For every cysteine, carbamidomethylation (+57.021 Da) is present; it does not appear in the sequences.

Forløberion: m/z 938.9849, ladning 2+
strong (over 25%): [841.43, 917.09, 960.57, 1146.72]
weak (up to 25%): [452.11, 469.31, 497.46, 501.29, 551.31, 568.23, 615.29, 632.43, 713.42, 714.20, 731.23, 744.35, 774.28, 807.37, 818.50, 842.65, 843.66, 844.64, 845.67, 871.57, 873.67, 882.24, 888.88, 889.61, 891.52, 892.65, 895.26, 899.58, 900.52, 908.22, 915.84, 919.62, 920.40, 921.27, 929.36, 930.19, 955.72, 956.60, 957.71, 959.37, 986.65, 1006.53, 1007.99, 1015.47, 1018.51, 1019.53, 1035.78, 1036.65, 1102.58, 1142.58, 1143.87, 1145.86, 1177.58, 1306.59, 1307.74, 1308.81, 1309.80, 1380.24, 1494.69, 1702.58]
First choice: VPDANAYWLPNENVIR(+6)
Confidence in the match: probable
Other candidates: none close
PTMs: a heavy SILAC label on R16 | Theoretical neutral mass: 1875.9575 Da | Precursor error: -1.2 ppm | Matched intensity: 29% | Cleavages seen: 4 of 15 | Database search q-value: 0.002 | Species: Saccharomyces cerevisiae | Neutral mass: 1875.955 Da
Annotated peaks:
mz,ion
469.31,a5
551.31,b6-NH3
568.23,b6
713.42,b7-H2O
714.20,b7-NH3
731.23,b7
900.52,b8-NH3
917.09,b8
960.57,y8
1146.72,y9
1309.80,y10
1494.69,y12

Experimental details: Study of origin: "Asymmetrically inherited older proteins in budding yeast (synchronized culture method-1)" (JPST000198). Sample: Saccharomyces cerevisiae. The sample: material: daughter cells; treatment: alpha-factor synchronization; time: one cell cycle after G1 release; fraction: fraction 3. Enzyme used for proteolysis: trypsin. Data were collected on LTQ Orbitrap. Expect fragment mass errors of up to 0.5 m/z.